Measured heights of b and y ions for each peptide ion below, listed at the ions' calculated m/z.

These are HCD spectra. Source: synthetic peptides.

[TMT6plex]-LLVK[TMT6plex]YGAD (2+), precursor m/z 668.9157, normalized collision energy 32
343.254	64	b1
425.167	3	y4
456.338	50	b2
456.836	56	b4²⁺
538.368	49	b5²⁺
555.407	32	b3
566.878	51	b6²⁺
602.397	100	b7²⁺
782.425	36	y5
881.493	28	y6
994.577	47	y7

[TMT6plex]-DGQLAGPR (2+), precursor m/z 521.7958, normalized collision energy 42
175.119	57	y1
272.172	13	y2
329.193	14	y3
345.197	30	b1
400.230	18	y4
402.219	12	b2
530.277	100	b3
641.373	4	y6
643.361	65	b4
698.394	90	y7
714.398	45	b5
771.420	38	b6

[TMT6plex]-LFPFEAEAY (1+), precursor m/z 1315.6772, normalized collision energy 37
182.081	1	y1
253.118	1	y2
343.254	100	b1
490.323	59	b2
587.375	4	b3
734.444	7	b4
863.486	12	b5
934.524	4	b6
1063.566	4	b7

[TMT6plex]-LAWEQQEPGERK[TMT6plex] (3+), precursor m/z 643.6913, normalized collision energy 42
266.692	14	y2²⁺
331.213	1	y3²⁺
343.254	71	b1
359.724	2	y4²⁺
376.276	45	y1
408.250	100	y5²⁺
414.291	79	b2
472.772	1	y6²⁺
532.377	6	y2
536.801	2	y7²⁺
600.371	41	b3
600.830	8	y8²⁺
665.352	4	y9²⁺
718.441	2	y4
729.413	34	b4
758.391	6	y10²⁺
793.910	8	y11²⁺
815.494	21	y5
857.472	13	b5
944.536	3	y6
985.530	7	b6
1072.595	3	y7
1114.573	5	b7
1200.653	3	y8
1329.696	2	y9

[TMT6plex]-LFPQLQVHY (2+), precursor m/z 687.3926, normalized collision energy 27
182.081	3	y1
319.140	70	y2
343.254	8	b1
418.208	17	y3
490.323	19	b2
546.267	3	y4
596.856	67	b8²⁺
659.351	4	y5
715.434	24	b4
828.518	18	b5
884.462	11	y7
956.577	57	b6
1031.531	7	y8
1055.645	100	b7

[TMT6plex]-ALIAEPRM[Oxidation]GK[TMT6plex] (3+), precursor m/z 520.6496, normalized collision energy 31
301.207	7	b1
376.276	2	y1
414.291	8	b2
417.247	100	y5²⁺
433.297	7	y2
490.808	3	b7²⁺
527.375	10	b3
573.829	2	y8²⁺
580.333	2	y3
598.413	15	b4
630.371	2	y9²⁺
727.455	87	b5

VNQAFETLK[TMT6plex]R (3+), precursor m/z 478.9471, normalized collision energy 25
175.119	17	y1
214.119	19	b2
266.692	2	y2²⁺
323.234	2	y3²⁺
342.177	6	b3
373.758	5	y4²⁺
438.279	17	y5²⁺
511.813	54	y6²⁺
547.332	69	y7²⁺
611.361	100	y8²⁺
668.383	58	y9²⁺